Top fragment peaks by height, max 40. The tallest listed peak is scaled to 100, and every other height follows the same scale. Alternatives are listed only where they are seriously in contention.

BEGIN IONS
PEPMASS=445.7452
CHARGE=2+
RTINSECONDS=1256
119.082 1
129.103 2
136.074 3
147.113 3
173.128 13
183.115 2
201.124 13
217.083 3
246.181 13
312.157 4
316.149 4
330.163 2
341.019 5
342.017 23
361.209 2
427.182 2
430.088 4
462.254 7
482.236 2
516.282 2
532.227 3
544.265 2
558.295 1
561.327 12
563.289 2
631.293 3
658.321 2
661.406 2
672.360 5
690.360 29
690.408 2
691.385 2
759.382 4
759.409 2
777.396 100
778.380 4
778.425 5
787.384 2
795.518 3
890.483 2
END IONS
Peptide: ISEVTDVK
Match confidence: 0.99
Mods: none | Chemical formula: C38H67N9O15 | Theoretical neutral mass: 889.4757 Da | Share of listed intensity explained: 74% | Backbone bonds with an ion: 7 of 7 | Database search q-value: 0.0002 | Order not fixed by the main ion series: none
Ion assignments: y1-H2O at 129.103, y1 at 147.113, a2 at 173.128, b2-H2O at 183.115, b2 at 201.124, int SE at 217.083, y2 at 246.181, b3-H2O at 312.157, int SEV at 316.149, b3 at 330.163, y3 at 361.209, y4 at 462.254, y5 at 561.327, y6-H2O at 672.360, y6 at 690.360, y7-H2O at 759.382, y7 at 777.396, precursor at 890.483

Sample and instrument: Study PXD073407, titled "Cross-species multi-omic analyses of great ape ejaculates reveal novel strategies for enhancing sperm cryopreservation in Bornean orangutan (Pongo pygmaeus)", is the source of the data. The study's record names Pan troglodytes and Pongo pygmaeus. Sample details: material: sperm cells. Enzyme used for proteolysis: trypsin. The data come from Orbitrap Fusion.